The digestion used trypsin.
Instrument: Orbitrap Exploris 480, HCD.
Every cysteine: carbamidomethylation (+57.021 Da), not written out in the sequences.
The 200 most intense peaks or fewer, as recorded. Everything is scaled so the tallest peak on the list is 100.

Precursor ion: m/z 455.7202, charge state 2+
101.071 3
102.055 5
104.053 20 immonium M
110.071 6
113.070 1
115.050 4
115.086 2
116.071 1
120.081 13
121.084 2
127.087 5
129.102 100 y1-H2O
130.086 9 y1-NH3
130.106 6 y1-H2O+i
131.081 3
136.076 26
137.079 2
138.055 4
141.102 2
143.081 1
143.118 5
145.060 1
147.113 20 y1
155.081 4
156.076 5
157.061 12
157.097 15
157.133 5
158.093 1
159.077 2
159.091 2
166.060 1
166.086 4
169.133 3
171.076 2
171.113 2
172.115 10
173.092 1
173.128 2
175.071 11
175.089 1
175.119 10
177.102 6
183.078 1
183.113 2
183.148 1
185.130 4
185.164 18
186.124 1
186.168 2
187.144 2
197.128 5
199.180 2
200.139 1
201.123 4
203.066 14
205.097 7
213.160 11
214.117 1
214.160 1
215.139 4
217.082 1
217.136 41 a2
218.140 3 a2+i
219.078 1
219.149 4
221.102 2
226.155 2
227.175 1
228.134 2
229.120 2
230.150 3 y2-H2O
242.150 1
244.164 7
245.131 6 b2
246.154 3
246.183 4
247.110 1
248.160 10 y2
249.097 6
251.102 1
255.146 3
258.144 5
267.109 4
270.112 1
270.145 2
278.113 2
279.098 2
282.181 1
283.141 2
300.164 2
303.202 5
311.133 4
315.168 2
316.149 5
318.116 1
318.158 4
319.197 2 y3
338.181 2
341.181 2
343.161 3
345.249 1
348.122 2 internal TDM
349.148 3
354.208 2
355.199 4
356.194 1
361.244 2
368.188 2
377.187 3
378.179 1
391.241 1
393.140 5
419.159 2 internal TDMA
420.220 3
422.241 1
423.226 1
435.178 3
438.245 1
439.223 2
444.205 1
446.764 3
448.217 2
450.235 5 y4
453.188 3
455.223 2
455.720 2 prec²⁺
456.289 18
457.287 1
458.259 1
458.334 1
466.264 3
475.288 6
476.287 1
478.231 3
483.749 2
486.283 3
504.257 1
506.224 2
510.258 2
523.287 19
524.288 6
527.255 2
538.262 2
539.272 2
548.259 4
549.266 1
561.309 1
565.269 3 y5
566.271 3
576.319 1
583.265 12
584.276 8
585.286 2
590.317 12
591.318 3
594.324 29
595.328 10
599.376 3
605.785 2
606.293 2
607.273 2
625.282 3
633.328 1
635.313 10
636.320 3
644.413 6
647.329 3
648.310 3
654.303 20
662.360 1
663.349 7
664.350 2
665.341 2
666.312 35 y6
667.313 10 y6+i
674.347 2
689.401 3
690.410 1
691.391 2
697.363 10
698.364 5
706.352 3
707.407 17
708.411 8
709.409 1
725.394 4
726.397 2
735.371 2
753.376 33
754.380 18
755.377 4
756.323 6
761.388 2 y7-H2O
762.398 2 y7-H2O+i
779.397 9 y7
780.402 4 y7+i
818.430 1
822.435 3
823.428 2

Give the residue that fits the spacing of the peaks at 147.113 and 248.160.
The gap comes to 101.047. The residue that fits is threonine (T), residue mass 101.048.

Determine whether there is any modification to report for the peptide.
Negative.

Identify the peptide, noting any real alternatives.
MITDMATK
Posterior probability: 99%
Could also be: none close
Probably mixed in: SDLAGYGVK, 2+, precursor 455.24. Ions: b2 203.066, y2 246.183, y3 303.202, b3 316.149, b5 444.205, y4 466.264, y5 523.287, y6 594.324, b6 607.273, y7 707.407, y8 822.435